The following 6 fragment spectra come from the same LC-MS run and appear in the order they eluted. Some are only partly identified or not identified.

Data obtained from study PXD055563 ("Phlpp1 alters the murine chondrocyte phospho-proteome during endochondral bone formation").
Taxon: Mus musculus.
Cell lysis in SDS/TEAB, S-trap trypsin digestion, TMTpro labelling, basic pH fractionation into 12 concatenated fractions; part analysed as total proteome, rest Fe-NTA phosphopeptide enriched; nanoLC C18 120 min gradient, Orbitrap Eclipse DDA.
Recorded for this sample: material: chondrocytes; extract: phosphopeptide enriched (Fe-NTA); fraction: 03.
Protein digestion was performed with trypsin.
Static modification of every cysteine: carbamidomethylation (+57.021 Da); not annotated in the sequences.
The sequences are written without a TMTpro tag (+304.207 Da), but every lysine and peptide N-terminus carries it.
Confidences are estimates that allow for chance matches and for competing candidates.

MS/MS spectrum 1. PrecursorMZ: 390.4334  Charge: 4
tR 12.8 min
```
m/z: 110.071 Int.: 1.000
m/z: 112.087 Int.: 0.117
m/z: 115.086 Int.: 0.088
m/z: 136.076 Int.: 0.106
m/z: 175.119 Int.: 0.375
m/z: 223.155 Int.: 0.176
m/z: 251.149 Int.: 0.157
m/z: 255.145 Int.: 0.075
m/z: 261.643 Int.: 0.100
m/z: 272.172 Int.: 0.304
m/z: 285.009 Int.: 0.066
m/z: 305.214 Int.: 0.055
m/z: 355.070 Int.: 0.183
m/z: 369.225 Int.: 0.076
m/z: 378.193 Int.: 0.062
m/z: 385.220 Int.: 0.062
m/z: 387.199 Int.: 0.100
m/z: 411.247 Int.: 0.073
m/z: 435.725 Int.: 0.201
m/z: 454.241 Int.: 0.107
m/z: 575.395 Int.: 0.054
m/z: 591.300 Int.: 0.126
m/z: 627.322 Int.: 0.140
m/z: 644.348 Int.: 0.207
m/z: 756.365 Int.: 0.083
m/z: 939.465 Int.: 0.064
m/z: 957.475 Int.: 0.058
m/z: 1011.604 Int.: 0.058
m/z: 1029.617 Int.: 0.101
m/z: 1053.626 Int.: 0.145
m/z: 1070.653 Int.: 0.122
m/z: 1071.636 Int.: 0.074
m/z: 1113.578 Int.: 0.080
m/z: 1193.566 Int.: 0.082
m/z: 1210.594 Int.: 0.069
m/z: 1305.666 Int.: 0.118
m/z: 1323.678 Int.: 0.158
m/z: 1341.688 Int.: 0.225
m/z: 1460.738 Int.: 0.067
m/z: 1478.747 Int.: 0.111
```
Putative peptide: no reliable match
Precursor neutral mass: 1557.704 Da

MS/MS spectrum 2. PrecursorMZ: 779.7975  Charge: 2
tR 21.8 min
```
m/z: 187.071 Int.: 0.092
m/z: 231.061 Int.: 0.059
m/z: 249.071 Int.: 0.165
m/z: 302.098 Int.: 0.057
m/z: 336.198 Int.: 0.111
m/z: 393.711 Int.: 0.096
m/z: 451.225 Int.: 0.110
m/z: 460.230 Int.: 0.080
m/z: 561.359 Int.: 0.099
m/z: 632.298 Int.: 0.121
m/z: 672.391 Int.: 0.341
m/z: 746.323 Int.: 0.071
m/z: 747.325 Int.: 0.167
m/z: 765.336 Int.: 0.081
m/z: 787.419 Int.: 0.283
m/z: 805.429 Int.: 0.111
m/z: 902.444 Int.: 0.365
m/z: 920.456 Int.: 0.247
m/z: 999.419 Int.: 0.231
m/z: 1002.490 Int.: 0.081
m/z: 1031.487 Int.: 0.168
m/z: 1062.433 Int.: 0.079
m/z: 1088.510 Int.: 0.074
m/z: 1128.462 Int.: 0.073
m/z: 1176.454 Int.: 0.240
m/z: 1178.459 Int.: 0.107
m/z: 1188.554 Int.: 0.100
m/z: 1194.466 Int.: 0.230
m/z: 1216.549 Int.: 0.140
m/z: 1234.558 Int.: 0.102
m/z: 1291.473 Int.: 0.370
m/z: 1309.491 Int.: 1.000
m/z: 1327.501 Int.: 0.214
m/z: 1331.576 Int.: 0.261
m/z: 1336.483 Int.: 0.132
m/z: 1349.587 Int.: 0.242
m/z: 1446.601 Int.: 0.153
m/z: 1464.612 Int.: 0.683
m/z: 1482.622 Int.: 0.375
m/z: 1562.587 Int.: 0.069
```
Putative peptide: not identified
Precursor neutral mass: 1557.580 Da

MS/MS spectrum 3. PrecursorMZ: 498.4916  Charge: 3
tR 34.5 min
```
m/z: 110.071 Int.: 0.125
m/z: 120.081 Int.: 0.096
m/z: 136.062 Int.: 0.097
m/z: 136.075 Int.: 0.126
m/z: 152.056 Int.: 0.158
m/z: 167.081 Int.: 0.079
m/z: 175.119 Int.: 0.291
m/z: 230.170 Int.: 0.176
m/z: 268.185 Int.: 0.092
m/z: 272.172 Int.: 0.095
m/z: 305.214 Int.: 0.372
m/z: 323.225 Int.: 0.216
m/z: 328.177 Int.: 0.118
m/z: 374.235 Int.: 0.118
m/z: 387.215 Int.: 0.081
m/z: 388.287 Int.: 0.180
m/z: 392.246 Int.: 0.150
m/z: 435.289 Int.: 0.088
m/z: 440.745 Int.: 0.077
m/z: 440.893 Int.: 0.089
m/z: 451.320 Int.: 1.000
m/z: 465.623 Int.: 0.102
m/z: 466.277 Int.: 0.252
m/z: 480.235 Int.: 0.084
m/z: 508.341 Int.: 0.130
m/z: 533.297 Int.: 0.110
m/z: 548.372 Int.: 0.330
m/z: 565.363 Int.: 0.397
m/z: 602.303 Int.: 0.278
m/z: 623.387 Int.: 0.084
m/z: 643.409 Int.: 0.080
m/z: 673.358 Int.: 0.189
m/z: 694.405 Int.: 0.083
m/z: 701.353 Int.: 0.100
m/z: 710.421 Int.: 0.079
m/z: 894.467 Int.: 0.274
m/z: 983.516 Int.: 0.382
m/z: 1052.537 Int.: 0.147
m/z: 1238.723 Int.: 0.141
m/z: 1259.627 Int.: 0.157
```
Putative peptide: no peptide assigned
Precursor neutral mass: 1492.453 Da

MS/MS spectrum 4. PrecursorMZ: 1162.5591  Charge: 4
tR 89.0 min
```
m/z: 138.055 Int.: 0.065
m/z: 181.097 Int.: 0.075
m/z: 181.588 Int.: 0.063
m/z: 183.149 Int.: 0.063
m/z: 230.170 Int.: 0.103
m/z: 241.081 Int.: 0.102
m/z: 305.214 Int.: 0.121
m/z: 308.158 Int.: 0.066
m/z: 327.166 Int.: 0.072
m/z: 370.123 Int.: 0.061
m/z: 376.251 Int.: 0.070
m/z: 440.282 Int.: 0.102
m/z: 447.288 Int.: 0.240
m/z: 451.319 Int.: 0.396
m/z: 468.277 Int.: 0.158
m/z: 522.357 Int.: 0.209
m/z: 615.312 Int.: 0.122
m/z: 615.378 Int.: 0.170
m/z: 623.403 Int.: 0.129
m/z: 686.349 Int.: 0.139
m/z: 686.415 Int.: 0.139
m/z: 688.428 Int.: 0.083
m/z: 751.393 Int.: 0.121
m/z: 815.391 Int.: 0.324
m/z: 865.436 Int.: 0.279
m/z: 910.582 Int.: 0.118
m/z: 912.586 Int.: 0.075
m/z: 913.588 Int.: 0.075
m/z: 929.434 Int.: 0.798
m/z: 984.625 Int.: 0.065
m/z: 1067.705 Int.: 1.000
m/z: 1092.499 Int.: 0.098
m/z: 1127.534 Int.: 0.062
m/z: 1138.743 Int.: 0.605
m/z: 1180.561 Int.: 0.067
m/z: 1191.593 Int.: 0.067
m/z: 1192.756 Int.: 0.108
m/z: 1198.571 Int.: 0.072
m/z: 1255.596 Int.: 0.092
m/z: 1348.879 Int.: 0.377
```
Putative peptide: unassigned
Precursor neutral mass: 4646.207 Da

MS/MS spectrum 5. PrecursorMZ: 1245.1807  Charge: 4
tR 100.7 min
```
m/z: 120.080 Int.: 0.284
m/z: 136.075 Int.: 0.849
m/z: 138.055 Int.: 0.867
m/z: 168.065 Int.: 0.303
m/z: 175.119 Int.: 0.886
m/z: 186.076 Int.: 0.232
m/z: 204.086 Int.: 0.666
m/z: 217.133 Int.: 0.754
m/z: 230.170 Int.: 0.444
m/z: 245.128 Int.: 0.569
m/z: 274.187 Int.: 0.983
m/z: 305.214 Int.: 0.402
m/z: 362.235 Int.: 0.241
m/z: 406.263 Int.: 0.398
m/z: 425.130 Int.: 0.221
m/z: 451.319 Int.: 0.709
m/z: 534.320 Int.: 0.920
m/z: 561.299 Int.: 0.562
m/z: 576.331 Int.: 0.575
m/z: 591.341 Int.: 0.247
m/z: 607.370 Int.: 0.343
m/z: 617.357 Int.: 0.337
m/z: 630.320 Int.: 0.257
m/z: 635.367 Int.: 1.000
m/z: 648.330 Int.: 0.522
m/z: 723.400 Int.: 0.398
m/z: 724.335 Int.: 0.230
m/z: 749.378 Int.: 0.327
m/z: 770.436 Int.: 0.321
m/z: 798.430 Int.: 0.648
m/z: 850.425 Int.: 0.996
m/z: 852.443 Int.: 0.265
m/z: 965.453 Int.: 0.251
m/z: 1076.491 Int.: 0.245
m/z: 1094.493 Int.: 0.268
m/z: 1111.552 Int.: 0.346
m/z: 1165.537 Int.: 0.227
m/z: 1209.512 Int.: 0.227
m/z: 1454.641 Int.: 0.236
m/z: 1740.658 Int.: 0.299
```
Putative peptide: not identified
Precursor neutral mass: 4976.694 Da

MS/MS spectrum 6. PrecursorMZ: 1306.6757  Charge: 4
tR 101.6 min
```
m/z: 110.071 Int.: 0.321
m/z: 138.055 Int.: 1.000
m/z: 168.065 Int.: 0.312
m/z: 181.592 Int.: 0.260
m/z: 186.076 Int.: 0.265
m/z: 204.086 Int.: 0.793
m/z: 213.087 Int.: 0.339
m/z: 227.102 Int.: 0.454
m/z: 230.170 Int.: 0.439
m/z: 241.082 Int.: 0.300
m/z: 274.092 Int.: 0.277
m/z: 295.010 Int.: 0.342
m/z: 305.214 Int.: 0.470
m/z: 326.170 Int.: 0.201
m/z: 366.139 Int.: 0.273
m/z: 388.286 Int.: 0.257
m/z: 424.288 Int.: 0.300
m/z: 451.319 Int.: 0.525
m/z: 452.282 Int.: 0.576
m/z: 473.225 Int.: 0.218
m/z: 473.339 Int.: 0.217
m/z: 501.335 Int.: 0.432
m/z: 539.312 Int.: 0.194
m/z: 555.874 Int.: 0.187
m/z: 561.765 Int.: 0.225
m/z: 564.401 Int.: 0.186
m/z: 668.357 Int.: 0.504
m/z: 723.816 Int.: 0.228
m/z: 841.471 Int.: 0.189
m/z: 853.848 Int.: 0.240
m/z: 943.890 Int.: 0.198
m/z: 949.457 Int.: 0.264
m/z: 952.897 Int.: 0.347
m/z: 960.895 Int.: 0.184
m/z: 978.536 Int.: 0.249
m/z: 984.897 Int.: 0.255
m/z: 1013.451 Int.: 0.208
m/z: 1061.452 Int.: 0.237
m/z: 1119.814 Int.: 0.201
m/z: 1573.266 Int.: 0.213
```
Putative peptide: unidentified
Precursor neutral mass: 5222.674 Da